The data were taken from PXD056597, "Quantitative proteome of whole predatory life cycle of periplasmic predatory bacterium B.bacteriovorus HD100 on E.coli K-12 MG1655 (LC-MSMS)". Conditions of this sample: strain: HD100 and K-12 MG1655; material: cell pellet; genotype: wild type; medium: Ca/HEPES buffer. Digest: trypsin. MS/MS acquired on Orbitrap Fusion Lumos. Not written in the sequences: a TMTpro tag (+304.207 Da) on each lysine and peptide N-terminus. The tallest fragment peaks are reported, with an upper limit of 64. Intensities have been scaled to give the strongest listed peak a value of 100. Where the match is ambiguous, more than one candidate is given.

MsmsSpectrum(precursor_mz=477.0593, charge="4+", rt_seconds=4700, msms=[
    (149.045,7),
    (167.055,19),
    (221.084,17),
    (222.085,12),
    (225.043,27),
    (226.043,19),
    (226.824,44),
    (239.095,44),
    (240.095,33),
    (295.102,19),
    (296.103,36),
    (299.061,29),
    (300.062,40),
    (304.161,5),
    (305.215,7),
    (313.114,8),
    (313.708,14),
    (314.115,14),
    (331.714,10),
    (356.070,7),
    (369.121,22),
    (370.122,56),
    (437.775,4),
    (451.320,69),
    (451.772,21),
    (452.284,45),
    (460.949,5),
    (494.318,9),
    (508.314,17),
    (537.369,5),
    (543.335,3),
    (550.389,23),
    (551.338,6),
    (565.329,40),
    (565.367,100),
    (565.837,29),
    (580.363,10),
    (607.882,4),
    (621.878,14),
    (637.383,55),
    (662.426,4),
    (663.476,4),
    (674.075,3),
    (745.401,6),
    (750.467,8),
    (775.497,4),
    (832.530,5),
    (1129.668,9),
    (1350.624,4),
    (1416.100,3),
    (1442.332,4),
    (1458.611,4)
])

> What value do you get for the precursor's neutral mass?
It is 1904.208 Da, since (m/z − 1.00728) × 4 gives that value.

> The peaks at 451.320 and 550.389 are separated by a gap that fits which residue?
They sit 99.069 apart, and that matches valine (V) (residue mass 99.068).

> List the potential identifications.
RIEQAINILVK
Confidence: 0.99

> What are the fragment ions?
cleaved tag 305.215
y1 451.320
b5 2+ 451.772
b6 2+ 508.314
y2 550.389
b7 2+ 565.329
b8 2+ 621.878
y3 663.476
b7 1129.668